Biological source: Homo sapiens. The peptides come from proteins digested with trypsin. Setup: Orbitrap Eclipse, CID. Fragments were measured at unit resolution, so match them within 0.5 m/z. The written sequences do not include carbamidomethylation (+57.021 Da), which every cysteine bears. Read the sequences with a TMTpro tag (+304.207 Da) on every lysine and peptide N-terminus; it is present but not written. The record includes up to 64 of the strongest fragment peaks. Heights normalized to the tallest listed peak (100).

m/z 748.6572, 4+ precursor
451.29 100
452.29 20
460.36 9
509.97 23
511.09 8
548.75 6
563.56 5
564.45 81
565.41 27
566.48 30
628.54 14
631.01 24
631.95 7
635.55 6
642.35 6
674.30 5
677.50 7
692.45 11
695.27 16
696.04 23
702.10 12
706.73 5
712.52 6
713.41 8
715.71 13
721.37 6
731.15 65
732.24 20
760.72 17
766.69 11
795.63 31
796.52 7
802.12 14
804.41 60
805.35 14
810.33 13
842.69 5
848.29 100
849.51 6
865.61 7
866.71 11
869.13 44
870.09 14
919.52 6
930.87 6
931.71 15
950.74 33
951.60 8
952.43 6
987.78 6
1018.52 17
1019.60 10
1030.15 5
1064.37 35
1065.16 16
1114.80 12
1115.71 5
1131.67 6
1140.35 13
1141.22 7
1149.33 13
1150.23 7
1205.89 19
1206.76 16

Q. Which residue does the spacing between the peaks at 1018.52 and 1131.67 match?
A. The difference is 113.15, which corresponds to leucine or isoleucine (L/I), residue mass 113.08.

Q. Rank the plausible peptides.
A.
- DLAEEGVLEEAEFYNITSLIK - 99%

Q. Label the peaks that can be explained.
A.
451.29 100 y1
452.29 20 y1 isotope
460.36 9 n/a
509.97 23 n/a
511.09 8 n/a
548.75 6 n/a
563.56 5 n/a
564.45 81 y2
565.41 27 y2 isotope
566.48 30 b8(2+)
628.54 14 y8(2+)
631.01 24 b9(2+)
631.95 7 n/a
635.55 6 n/a
642.35 6 n/a
674.30 5 n/a
677.50 7 y3
692.45 11 n/a
695.27 16 b10(2+)
696.04 23 n/a
702.10 12 y9(2+)
706.73 5 n/a
712.52 6 n/a
713.41 8 n/a
715.71 13 n/a
721.37 6 n/a
731.15 65 b11(2+)
732.24 20 n/a
760.72 17 n/a
766.69 11 y10(2+)
795.63 31 b12(2+)
796.52 7 n/a
802.12 14 y11(2+)
804.41 60 n/a
805.35 14 n/a
810.33 13 n/a
842.69 5 n/a
848.29 100 n/a
849.51 6 n/a
865.61 7 y5
866.71 11 y12(2+)
869.13 44 b13(2+)
870.09 14 n/a
919.52 6 b6
930.87 6 n/a
931.71 15 n/a
950.74 33 b14(2+)
951.60 8 n/a
952.43 6 n/a
987.78 6 y14(2+)
1018.52 17 b7
1019.60 10 b7 isotope
1030.15 5 n/a
1064.37 35 b16(2+)
1065.16 16 n/a
1114.80 12 b17(2+)
1115.71 5 n/a
1131.67 6 b8
1140.35 13 n/a
1141.22 7 n/a
1149.33 13 b18-18(2+)
1150.23 7 n/a
1205.89 19 b19-18(2+)
1206.76 16 n/a